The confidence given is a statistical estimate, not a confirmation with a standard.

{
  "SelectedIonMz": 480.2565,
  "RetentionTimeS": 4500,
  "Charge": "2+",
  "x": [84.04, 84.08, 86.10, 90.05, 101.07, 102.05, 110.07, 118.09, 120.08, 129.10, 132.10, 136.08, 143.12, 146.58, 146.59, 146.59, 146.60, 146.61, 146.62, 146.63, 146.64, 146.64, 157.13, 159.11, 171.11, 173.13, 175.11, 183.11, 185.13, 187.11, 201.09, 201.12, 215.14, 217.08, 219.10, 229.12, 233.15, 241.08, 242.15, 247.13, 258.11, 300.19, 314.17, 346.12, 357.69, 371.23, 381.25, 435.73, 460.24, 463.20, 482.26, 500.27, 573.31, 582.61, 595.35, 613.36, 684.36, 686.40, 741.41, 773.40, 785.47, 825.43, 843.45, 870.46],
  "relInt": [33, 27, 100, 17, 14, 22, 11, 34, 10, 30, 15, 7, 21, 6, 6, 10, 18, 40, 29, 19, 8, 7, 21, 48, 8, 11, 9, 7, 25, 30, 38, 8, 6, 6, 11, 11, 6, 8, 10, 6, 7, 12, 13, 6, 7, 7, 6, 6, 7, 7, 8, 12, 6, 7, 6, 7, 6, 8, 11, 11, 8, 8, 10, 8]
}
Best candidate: SVLAELQEA
Confidence in the match: likely, 80%
Other possibilities: KIEELQEA (unlikely, 20%)
Observed mass: 958.498 Da
Fragment assignments, assuming the first:
| m/z | ion |
|---|---|
| 84.04 | Imm-E-H2O |
| 86.10 | Imm-L/I |
| 90.05 | y1 |
| 101.07 | Imm-Q |
| 102.05 | Imm-E |
| 159.11 | a2 |
| 187.11 | b2 |
| 201.09 | y2-H2O |
| 219.10 | y2 |
| 300.19 | b3 |
| 314.17 | int. LAE |
| 371.23 | b4 |
| 460.24 | y4 |
| 482.26 | b5-H2O |
| 500.27 | b5 |
| 595.35 | b6-H2O |
| 613.36 | b6 |
| 741.41 | b7 |
| 773.40 | y7 |
| 870.46 | b8 |

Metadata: Sample origin: Homo sapiens. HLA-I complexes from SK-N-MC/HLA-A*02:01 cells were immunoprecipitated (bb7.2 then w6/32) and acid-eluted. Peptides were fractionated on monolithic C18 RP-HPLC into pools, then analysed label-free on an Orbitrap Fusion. The sample: run type: fraction series; strain: SK-N-MC expressing HLA-A*02:01; material: cells; health: Ewing sarcoma; treatment: interferon gamma; dose: 100 IU/mL; time: 24 h; extract: HLA class I peptides (bb7.2 immunoprecipitation); fraction: 1. The experiment did not involve protease digestion of the sample. Mass spectrometer: Orbitrap Fusion. Fragmentation method: HCD.